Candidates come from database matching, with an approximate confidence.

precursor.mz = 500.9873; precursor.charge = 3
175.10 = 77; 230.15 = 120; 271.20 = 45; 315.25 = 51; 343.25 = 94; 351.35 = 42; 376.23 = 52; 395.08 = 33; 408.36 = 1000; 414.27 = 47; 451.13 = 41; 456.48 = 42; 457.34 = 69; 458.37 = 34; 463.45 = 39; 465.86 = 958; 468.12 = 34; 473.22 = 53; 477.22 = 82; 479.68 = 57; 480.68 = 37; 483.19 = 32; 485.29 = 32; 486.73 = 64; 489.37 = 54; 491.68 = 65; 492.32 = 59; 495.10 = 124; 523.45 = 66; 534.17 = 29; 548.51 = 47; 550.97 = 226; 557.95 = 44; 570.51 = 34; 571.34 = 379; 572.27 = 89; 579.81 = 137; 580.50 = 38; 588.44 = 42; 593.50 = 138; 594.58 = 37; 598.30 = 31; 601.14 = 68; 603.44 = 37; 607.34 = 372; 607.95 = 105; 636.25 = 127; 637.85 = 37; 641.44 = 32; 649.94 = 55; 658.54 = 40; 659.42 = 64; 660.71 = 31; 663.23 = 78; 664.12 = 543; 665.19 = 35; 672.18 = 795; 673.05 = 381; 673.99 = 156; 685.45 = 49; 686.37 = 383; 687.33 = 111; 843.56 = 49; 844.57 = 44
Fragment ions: 175.10 y1 +R, 230.15 y4++ +GIL, 408.36 y5++ +K(tmt), 465.86 y6++ +D, 523.45 y7++ +D, 579.81 y8++ +I, 343.25 b1 +(tmt)-I, 571.34 b3 +ID, 686.37 b4 +D, 550.97 b6++ +K(tmt)G, 607.34 b7++ +I, 664.12 b8++ +L, 315.25 a1, 495.10 precursor-H2O+++, 572.27 b3 isotope, 687.33 b4 isotope
Call: (tmt)-IIDDK(tmt)GILR, more likely than not / (tmt)-LIDDK(tmt)GILR, less likely
The I/L forms fit the peaks equally well.

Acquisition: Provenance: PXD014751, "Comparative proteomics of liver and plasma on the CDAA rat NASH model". Sample organism: Rattus norvegicus. Recorded for this sample: strain: Han Wistar (RjHan:WI); time: 12 weeks on diet; diet: CDAA and CSAA animals mixed in one TMT plex. Digestion was done with trypsin. Instrument = Orbitrap Fusion Lumos; fragmentation = CID. Low-resolution MS/MS; allow 0.5 m/z on fragment masses.